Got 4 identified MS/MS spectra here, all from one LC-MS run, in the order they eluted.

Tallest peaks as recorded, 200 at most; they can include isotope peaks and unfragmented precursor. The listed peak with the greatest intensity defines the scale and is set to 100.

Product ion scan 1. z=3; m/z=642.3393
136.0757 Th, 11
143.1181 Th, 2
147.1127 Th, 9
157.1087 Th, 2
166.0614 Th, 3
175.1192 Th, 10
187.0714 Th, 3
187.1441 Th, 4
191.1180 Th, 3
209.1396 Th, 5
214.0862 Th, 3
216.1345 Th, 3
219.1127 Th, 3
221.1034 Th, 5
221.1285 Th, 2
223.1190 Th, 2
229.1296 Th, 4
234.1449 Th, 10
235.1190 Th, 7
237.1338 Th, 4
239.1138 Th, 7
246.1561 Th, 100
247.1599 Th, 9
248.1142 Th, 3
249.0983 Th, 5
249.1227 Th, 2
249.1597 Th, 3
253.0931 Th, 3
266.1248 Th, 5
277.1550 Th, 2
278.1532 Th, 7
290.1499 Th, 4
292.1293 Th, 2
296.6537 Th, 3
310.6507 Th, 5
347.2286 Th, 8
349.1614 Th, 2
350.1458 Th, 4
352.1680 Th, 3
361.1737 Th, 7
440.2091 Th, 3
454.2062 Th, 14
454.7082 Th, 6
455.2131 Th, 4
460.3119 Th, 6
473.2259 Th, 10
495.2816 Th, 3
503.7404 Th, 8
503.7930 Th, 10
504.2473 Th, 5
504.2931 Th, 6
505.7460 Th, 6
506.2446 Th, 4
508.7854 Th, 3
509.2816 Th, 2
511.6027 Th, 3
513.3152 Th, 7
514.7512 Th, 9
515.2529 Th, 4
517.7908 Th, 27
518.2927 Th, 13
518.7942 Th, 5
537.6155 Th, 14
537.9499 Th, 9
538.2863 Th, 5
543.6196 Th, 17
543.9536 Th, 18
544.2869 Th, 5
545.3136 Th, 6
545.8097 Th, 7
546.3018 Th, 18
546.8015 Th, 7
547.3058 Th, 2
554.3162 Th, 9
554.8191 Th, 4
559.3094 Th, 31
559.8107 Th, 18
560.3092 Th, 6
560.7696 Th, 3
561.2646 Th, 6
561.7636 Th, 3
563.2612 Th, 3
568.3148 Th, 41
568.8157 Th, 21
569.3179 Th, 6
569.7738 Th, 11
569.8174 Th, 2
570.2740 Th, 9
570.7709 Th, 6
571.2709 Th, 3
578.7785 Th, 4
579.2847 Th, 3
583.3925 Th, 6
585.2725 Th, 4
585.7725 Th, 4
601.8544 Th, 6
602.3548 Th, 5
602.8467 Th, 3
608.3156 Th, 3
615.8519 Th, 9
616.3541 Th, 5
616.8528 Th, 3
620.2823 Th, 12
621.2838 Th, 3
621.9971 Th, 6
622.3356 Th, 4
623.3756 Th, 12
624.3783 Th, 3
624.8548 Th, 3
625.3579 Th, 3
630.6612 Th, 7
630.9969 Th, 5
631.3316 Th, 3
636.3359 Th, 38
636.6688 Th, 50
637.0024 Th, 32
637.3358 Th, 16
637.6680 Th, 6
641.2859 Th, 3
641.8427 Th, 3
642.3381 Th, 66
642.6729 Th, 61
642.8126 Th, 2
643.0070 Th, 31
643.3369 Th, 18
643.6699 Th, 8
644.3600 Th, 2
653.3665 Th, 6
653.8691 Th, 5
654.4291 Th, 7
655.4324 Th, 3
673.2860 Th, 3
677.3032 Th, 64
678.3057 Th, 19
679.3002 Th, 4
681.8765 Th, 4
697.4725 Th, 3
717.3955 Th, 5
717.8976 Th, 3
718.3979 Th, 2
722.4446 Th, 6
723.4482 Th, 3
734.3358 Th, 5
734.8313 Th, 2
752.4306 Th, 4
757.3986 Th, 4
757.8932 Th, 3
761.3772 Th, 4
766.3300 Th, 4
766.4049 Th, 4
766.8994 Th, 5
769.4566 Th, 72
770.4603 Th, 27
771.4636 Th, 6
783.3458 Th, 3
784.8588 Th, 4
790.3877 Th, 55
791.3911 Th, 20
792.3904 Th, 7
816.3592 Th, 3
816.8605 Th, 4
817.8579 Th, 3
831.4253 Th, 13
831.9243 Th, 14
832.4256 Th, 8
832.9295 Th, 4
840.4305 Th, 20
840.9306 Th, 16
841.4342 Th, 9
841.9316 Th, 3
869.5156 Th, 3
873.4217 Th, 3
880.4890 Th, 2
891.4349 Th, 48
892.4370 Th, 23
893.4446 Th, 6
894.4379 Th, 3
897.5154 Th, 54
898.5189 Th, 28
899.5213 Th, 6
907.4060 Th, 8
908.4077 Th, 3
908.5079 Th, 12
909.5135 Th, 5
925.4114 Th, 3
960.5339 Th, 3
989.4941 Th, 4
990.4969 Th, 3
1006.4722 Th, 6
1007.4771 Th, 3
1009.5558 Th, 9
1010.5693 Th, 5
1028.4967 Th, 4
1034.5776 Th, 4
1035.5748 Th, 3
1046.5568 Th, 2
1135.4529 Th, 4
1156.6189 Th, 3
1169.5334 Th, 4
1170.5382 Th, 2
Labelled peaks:
157.1087	y1-18
175.1192	y1
187.0714	int(AD)
221.1034	int(HT-18)
229.1296	y2-17
239.1138	int(HT)
246.1561	y2
247.1599	y2 iso1
266.1248	int(QH)
505.7460	y10-18^2
506.2446	y10-18^2 iso1
508.7854	b9-18^2
514.7512	y10^2
515.2529	y10^2 iso1
517.7908	b9^2
518.2927	b9^2 iso1
518.7942	b9^2 iso2
559.3094	b10-18^2
559.8107	b10-18^2 iso1
560.3092	b10-18^2 iso2
563.2612	y5
568.3148	b10^2
568.8157	b10^2 iso1
569.3179	b10^2 iso2
569.7738	y11-18^2
569.8174	b10^2 iso3
570.2740	y11-18^2 iso1
570.7709	y11-18^2 iso2
571.2709	y11-18^2 iso3
578.7785	y11^2
579.2847	y11^2 iso1
583.3925	b5
615.8519	b11-18^2
616.3541	b11-18^2 iso1
616.8528	b11-18^2 iso2
620.2823	y6
621.2838	y6 iso1
624.8548	b11^2
625.3579	b11^2 iso1
636.3359	prec-18^3
636.6688	prec-17^3
637.0024	prec-17^3 iso1
637.3358	prec-17^3 iso2
637.6680	prec-17^3 iso3
642.3381	prec^3
642.6729	prec^3 iso1
643.0070	prec^3 iso2
643.3369	prec^3 iso3
644.3600	b12-18^2
653.3665	b12^2
653.8691	b12^2 iso1
654.4291	b6
655.4324	b6 iso1
677.3032	y7
678.3057	y7 iso1
681.8765	b13^2
717.3955	b14^2
717.8976	b14^2 iso1
718.3979	b14^2 iso2
752.4306	b7-17
769.4566	b7
770.4603	b7 iso1
771.4636	b7 iso2
790.3877	y8
791.3911	y8 iso1
792.3904	y8 iso2
831.4253	b16-18^2
831.9243	b16-18^2 iso1
832.4256	b16-18^2 iso2
832.9295	b16-18^2 iso3
840.4305	b16^2
840.9306	b16^2 iso1
841.4342	b16^2 iso2
841.9316	b16^2 iso3
869.5156	a8
873.4217	y9-18
880.4890	b8-17
891.4349	y9
892.4370	y9 iso1
893.4446	y9 iso2
897.5154	b8
898.5189	b8 iso1
899.5213	b8 iso2
1028.4967	y10
1034.5776	b9
1035.5748	b9 iso1
Potential peptides:
1. RVLTLADQHTIGGAMDAR, 99%
Calculated monoisotopic mass: 1923.9949 Da

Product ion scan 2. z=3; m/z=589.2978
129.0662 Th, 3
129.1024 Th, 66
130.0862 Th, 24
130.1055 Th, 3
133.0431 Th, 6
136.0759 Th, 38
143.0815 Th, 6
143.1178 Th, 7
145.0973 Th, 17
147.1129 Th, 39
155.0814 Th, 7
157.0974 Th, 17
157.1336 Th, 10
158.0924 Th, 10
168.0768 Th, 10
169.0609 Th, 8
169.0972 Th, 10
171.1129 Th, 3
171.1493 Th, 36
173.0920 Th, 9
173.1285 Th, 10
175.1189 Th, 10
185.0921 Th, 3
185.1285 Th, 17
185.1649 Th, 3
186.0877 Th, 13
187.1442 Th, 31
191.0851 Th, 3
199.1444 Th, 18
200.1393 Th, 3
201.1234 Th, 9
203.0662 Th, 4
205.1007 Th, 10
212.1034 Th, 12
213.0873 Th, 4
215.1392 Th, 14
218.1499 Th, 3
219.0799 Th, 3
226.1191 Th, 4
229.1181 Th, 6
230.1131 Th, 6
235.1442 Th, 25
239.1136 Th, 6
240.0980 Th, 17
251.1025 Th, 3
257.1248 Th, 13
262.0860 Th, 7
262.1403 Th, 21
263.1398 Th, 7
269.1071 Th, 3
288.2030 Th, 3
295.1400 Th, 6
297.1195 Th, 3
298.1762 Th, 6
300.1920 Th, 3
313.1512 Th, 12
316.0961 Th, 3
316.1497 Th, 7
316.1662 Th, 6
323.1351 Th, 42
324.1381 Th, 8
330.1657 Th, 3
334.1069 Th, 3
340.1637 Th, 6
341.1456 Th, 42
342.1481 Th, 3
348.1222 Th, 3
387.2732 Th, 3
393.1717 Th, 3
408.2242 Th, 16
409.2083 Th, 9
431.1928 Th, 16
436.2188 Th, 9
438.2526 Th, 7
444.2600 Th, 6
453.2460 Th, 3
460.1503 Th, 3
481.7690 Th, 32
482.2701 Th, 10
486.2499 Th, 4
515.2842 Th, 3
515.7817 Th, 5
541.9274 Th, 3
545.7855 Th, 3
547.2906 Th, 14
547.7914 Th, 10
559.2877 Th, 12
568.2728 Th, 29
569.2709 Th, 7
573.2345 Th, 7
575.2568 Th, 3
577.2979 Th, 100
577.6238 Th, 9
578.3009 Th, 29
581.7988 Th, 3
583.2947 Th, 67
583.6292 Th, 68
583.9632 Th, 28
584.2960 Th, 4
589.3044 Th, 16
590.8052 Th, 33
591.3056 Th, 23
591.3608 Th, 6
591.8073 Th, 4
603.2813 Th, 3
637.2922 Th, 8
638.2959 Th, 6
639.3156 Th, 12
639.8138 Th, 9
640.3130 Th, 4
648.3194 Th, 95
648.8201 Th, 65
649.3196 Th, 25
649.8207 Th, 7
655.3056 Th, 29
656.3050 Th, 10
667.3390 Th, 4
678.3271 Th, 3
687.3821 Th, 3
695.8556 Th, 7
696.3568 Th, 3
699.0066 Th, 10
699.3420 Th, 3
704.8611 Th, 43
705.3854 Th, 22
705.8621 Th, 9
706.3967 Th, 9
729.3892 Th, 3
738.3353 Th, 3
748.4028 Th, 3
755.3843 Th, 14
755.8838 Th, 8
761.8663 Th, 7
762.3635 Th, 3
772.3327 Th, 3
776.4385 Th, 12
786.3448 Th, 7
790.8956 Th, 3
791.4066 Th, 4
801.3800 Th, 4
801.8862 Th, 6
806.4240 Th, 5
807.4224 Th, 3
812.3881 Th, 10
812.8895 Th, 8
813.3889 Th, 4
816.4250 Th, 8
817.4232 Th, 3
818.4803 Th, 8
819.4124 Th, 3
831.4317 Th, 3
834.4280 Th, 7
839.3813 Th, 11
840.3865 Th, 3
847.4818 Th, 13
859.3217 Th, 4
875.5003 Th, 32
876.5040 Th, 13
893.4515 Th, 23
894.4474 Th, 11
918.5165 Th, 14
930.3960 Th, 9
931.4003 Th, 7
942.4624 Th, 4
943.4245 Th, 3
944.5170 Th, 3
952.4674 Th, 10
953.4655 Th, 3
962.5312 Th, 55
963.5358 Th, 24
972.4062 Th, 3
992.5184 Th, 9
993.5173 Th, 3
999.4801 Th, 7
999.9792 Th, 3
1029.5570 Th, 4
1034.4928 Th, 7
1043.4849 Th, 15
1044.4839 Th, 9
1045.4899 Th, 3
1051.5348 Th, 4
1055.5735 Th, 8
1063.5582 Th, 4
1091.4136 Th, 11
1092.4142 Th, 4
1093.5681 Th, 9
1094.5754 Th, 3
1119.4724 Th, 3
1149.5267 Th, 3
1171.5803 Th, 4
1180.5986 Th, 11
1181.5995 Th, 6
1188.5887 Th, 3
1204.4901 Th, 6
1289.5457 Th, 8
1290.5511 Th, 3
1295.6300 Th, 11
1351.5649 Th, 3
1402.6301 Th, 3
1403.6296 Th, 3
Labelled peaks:
129.0662	int(GA)
129.1024	y1-18
130.0862	y1-17
130.1055	y1-18 iso1
143.1178	int(GL-28)
145.0973	int(AT-28)
147.1129	y1
155.0814	int(AT-18)
158.0924	a2
168.0768	b2-18
169.0609	b2-17
169.0972	int(PA)
171.1129	int(GL)
173.0920	int(AT)
186.0877	b2
187.1442	int(TL-28)
191.0851	int(SM-28)
201.1234	int(LD-28)
203.0662	int(DS)
212.1034	int(GAT-18)
215.1392	int(TL)
219.0799	int(SM)
229.1181	int(LD)
230.1131	int(GAT)
239.1136	b3-18
240.0980	b3-17
257.1248	b3
262.1403	y2
316.0961	int(DSM-18)
316.1497	int(LDS)
316.1662	int(PAF)
330.1657	int(TLD)
334.1069	int(DSM)
340.1637	b4-18
341.1456	b4-17
342.1481	b4-17 iso1
409.2083	y3
431.1928	int(PAFD)
438.2526	y8^2
444.2600	int(KPAF)
453.2460	b5-18
481.7690	y9^2
482.2701	y9^2 iso1
547.2906	y10^2
547.7914	y10^2 iso1
559.2877	y5-18
568.2728	b6-18
569.2709	b6-18 iso1
577.2979	y5
578.3009	y5 iso1
581.7988	y11-18^2
583.2947	prec-18^3
583.6292	prec-18^3 iso1
583.9632	prec-18^3 iso2
584.2960	prec-18^3 iso3
639.3156	y12-18^2
639.8138	y12-18^2 iso1
640.3130	y12-18^2 iso2
648.3194	y12^2
648.8201	y12^2 iso1
649.3196	y12^2 iso2
649.8207	y12^2 iso3
655.3056	b7-18
656.3050	b7-18 iso1
687.3821	y6-18
695.8556	y13-18^2
696.3568	y13-18^2 iso1
704.8611	y13^2
755.3843	y14^2
755.8838	y14^2 iso1
786.3448	b8-18
801.3800	b16-18^2
801.8862	b16-18^2 iso1
818.4803	y7
819.4124	y16^2
875.5003	y8
876.5040	y8 iso1
930.3960	b10-18
931.4003	b10-18 iso1
944.5170	y9-18
962.5312	y9
963.5358	y9 iso1
1043.4849	b11-18
1044.4839	b11-18 iso1
1045.4899	b11-18 iso2
1093.5681	y10
1094.5754	y10 iso1
1171.5803	b12-18
1180.5986	y11
1181.5995	y11 iso1
1295.6300	y12
Potential peptides:
1. QGATLDSMSGLKPAFDK, 99%
Calculated monoisotopic mass: 1764.8716 Da

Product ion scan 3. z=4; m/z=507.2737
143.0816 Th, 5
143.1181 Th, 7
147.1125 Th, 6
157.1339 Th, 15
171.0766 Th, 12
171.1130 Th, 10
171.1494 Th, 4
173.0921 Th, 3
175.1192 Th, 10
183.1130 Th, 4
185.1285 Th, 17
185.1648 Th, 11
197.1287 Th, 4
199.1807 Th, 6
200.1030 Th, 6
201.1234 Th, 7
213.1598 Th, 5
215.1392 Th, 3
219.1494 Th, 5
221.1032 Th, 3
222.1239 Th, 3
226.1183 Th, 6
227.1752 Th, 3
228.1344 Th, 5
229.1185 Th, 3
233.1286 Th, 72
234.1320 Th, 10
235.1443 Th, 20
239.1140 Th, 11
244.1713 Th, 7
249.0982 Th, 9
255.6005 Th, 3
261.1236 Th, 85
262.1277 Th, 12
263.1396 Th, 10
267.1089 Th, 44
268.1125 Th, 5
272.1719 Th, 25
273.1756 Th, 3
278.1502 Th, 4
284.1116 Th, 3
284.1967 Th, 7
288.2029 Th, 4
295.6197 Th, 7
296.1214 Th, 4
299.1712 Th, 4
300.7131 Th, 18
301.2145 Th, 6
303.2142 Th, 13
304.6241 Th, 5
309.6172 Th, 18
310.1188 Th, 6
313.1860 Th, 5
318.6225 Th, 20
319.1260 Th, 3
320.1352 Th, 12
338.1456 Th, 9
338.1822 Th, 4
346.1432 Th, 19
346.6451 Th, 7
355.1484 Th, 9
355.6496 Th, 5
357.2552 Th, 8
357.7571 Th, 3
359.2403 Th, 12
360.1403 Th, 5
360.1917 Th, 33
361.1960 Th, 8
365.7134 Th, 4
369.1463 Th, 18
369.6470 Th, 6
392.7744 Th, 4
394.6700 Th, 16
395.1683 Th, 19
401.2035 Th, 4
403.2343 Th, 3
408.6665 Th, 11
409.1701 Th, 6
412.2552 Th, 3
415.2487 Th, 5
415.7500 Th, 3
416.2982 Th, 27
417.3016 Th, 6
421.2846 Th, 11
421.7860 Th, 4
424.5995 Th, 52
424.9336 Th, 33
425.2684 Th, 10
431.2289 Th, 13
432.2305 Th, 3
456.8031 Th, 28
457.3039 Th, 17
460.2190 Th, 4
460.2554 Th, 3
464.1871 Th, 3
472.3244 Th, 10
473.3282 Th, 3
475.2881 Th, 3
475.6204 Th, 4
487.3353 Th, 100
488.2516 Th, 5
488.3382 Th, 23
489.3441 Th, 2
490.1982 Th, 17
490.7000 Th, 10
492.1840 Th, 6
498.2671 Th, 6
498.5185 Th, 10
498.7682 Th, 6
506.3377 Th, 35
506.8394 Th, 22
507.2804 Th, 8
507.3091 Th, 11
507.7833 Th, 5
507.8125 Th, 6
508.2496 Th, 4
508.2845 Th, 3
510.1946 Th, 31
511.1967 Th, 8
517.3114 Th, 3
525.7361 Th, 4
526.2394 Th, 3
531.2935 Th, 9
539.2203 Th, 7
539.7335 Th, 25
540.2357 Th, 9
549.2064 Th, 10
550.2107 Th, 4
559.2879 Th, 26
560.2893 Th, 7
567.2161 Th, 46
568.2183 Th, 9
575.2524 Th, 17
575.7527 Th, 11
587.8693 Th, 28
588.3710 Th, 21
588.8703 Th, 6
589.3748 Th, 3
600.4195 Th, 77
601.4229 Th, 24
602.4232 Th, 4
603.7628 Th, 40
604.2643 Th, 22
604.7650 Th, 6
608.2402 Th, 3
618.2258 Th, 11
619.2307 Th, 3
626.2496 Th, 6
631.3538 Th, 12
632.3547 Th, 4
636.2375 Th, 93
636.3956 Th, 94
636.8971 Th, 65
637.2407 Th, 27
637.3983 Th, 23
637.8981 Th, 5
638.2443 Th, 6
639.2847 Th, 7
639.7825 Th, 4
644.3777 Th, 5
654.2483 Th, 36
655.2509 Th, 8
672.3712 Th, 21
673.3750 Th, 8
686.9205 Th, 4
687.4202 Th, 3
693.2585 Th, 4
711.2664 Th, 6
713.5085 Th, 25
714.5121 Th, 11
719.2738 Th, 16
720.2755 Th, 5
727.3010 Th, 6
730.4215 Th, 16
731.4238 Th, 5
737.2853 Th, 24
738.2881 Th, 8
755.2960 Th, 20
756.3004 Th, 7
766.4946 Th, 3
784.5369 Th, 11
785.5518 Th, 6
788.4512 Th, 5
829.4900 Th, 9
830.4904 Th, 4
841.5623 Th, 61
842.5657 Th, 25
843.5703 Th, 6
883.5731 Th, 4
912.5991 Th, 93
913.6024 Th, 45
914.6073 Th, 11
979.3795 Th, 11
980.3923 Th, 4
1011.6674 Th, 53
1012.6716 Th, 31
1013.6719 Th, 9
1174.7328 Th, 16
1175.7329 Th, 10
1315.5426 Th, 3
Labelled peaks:
143.1181	int(VA-28)
147.1125	y1
157.1339	int(AL-28)
171.1130	int(VA)
185.1285	int(AL)
199.1807	int(LL-28)
200.1030	int(AGA)
227.1752	int(LL)
228.1344	int(VAG)
233.1286	int(PY-28)
234.1320	int(PY-28) iso1
235.1443	int(YV-28)
239.1140	a2
244.1713	y4^2
249.0982	b2-18
255.6005	b5^2
261.1236	int(PY)
262.1277	int(PY) iso1
263.1396	int(YV)
267.1089	b2
268.1125	b2 iso1
284.1116	b6^2
299.1712	int(VAGA)
300.7131	y5^2
301.2145	y5^2 iso1
303.2142	y2
313.1860	int(AGAL)
318.6225	b7-18^2
319.1260	b7-18^2 iso1
320.1352	b3-18
338.1456	b3
357.2552	y6^2
357.7571	y6^2 iso1
360.1917	int(PYV)
361.1960	int(PYV) iso1
369.1463	b8-18^2
369.6470	b8-18^2 iso1
392.7744	y7^2
395.1683	b4
416.2982	y3
417.3016	y3 iso1
421.2846	y8^2
421.7860	y8^2 iso1
424.5995	y12^3
424.9336	y12^3 iso1
425.2684	y12^3 iso2
431.2289	int(PYVA)
432.2305	int(PYVA) iso1
456.8031	y9^2
457.3039	y9^2 iso1
487.3353	y4
488.2516	int(PYVAG)
488.3382	y4 iso1
489.3441	y4 iso2
492.1840	b5-18
510.1946	b5
511.1967	b5 iso1
539.2203	a6
549.2064	b6-18
550.2107	b6-18 iso1
559.2879	int(PYVAGA)
560.2893	int(PYVAGA) iso1
567.2161	b6
568.2183	b6 iso1
587.8693	y11^2
588.3710	y11^2 iso1
588.8703	y11^2 iso2
589.3748	y11^2 iso3
600.4195	y5
601.4229	y5 iso1
602.4232	y5 iso2
626.2496	a7
636.2375	b7-18
636.3956	y12^2
636.8971	y12^2 iso1
637.2407	b7-18 iso1
637.3983	y12^2 iso2
637.8981	y12^2 iso3
638.2443	b7-18 iso2
654.2483	b7
655.2509	b7 iso1
686.9205	y13^2
687.4202	y13^2 iso1
713.5085	y6
714.5121	y6 iso1
727.3010	a8
737.2853	b8-18
738.2881	b8-18 iso1
755.2960	b8
756.3004	b8 iso1
784.5369	y7
841.5623	y8
842.5657	y8 iso1
843.5703	y8 iso2
912.5991	y9
913.6024	y9 iso1
914.6073	y9 iso2
1011.6674	y10
1012.6716	y10 iso1
1013.6719	y10 iso2
1174.7328	y11
1175.7329	y11 iso1
Potential peptides:
1. HEAGDGSTPYVAGALLAIRK, 99%
Calculated monoisotopic mass: 2025.0643 Da

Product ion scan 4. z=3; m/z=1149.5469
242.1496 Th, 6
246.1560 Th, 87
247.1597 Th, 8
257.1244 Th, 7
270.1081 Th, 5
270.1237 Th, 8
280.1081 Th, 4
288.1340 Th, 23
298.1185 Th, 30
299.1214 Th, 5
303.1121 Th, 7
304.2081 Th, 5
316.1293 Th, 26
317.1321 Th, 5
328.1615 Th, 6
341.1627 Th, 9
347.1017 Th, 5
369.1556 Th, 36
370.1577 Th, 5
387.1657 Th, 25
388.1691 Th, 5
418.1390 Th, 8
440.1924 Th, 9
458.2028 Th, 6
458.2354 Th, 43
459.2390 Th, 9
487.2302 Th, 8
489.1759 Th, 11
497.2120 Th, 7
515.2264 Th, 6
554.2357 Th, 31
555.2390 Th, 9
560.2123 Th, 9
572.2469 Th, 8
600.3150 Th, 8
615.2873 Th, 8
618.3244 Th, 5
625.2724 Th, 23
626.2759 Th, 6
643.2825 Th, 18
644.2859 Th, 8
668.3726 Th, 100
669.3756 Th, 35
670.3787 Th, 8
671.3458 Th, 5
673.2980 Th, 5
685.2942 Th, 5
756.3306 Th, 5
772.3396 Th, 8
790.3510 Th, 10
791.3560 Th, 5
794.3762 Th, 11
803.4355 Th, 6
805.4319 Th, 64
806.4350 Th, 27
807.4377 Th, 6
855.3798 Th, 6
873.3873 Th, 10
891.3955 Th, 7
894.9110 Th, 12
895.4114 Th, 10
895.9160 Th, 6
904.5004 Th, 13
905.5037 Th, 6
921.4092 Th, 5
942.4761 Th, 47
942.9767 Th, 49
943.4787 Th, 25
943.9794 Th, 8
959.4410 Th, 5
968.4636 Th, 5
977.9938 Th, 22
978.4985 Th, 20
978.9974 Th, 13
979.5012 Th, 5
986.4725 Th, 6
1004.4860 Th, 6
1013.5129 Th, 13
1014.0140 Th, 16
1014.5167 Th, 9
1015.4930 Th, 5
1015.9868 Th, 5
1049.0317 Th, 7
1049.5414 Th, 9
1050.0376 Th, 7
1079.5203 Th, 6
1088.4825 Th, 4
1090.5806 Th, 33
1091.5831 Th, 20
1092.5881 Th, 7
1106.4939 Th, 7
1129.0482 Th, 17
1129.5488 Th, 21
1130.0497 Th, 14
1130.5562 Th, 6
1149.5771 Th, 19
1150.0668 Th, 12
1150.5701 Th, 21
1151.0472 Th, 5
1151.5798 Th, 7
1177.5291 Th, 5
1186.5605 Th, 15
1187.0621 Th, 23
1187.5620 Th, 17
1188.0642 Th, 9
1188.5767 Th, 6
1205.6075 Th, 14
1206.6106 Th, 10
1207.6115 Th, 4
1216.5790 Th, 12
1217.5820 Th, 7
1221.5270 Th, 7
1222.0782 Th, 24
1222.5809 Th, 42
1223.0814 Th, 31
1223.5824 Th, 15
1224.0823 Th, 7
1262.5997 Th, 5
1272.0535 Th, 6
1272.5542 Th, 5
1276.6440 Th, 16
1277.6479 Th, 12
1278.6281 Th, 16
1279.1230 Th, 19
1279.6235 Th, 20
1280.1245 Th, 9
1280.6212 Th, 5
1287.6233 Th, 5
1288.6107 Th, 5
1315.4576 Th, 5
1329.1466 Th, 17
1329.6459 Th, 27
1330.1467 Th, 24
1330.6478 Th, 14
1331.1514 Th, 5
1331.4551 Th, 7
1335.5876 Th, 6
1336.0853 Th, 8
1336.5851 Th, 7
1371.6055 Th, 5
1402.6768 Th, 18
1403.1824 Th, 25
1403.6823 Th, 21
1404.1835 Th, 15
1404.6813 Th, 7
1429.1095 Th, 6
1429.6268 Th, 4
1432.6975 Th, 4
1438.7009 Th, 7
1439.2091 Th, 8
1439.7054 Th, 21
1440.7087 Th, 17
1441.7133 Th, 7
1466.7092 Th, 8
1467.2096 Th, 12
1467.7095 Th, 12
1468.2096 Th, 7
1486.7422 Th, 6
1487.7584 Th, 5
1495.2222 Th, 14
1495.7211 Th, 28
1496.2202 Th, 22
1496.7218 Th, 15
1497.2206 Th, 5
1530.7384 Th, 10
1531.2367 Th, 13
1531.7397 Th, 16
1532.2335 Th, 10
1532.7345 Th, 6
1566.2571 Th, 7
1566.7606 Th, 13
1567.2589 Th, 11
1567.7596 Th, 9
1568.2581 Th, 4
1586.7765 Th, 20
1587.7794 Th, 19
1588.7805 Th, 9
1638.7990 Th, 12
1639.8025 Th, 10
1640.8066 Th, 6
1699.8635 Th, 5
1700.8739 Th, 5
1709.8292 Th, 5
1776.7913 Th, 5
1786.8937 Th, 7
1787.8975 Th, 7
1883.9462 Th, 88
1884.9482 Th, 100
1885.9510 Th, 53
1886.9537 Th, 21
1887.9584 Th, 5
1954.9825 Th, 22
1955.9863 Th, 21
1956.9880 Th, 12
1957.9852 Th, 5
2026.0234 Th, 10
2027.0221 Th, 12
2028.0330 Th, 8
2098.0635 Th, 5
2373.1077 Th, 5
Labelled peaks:
246.1560	y2
247.1597	y2 iso1
257.1244	int(AAGG)
288.1340	a2
298.1185	b2-18
299.1214	b2-18 iso1
303.1121	int(C[Carbamidomethyl]AA)
316.1293	b2
317.1321	b2 iso1
347.1017	int(ADC[Carbamidomethyl])
369.1556	b3-18
370.1577	b3-18 iso1
387.1657	b3
388.1691	b3 iso1
418.1390	int(ADC[Carbamidomethyl]A)
440.1924	b4-18
458.2028	b4
458.2354	y4
459.2390	y4 iso1
487.2302	a5
497.2120	b5-18
515.2264	b5
554.2357	b6-18
555.2390	b6-18 iso1
572.2469	b6
615.2873	a7
625.2724	b7-18
626.2759	b7-18 iso1
643.2825	b7
644.2859	b7 iso1
668.3726	y6
669.3756	y6 iso1
670.3787	y6 iso2
772.3396	b8-18
790.3510	b8
791.3560	b8 iso1
805.4319	y7
806.4350	y7 iso1
807.4377	y7 iso2
873.3873	b9-18
891.3955	b9
904.5004	y8
905.5037	y8 iso1
942.4761	y16^2
942.9767	y16^2 iso1
943.4787	y16^2 iso2
943.9794	y16^2 iso3
977.9938	y17^2
978.4985	y17^2 iso1
978.9974	y17^2 iso2
979.5012	y17^2 iso3
986.4725	b10-18
1004.4860	b10
1013.5129	y18^2
1014.0140	y18^2 iso1
1014.5167	y18^2 iso2
1049.0317	y19^2
1049.5414	y19^2 iso1
1050.0376	y19^2 iso2
1090.5806	y9
1091.5831	y9 iso1
1092.5881	y9 iso2
1129.0482	y20^2
1129.5488	y20^2 iso1
1130.0497	y20^2 iso2
1130.5562	y20^2 iso3
1186.5605	y21^2
1187.0621	y21^2 iso1
1187.5620	y21^2 iso2
1188.0642	y21^2 iso3
1205.6075	y10
1206.6106	y10 iso1
1207.6115	y10 iso2
1222.0782	y22^2
1222.5809	y22^2 iso1
1223.0814	y22^2 iso2
1223.5824	y22^2 iso3
1276.6440	y11
1277.6479	y11 iso1
1278.6281	y23^2
1279.1230	y23^2 iso1
1279.6235	y23^2 iso2
1280.1245	y23^2 iso3
1329.1466	y24^2
1329.6459	y24^2 iso1
1330.1467	y24^2 iso2
1330.6478	y24^2 iso3
1402.6768	y25^2
1403.1824	y25^2 iso1
1403.6823	y25^2 iso2
1404.1835	y25^2 iso3
1439.7054	y12
1440.7087	y12 iso1
1441.7133	y12 iso2
1466.7092	y27^2
1467.2096	y27^2 iso1
1467.7095	y27^2 iso2
1468.2096	y27^2 iso3
1530.7384	y29^2
1531.2367	y29^2 iso1
1531.7397	y29^2 iso2
1532.2335	y29^2 iso3
1566.2571	y30^2
1566.7606	y30^2 iso1
1567.2589	y30^2 iso2
1567.7596	y30^2 iso3
1586.7765	y13
1587.7794	y13 iso1
1588.7805	y13 iso2
1699.8635	y14
1700.8739	y14 iso1
1786.8937	y15
1787.8975	y15 iso1
1883.9462	y16
1884.9482	y16 iso1
1885.9510	y16 iso2
1886.9537	y16 iso3
1954.9825	y17
1955.9863	y17 iso1
1956.9880	y17 iso2
1957.9852	y17 iso3
2026.0234	y18
2027.0221	y18 iso1
2028.0330	y18 iso2
Potential peptides:
1. EWAAGGAFTLADC[Carbamidomethyl]AAAPSLFYADWVHPIPDAR, 99%
Calculated monoisotopic mass: 3445.6190 Da

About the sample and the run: The sample was obtained from Cupriavidus necator H16. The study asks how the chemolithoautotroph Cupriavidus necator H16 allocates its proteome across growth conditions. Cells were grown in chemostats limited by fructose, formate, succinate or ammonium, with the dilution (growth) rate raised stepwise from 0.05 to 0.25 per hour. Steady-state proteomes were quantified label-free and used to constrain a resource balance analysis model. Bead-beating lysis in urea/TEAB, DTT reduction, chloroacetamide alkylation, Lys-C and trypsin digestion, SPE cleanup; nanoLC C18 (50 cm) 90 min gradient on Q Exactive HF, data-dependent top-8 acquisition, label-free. The sample: strain: H16 (DSM 428); genome: GCA_000009285.2; material: whole cells; setting: chemostat steady state; medium: minimal medium, ammonium limitation (fructose carbon source); dilution rate: 0.20 per hour. Peptides were generated by digestion with trypsin. Measured on Q Exactive HF (HCD).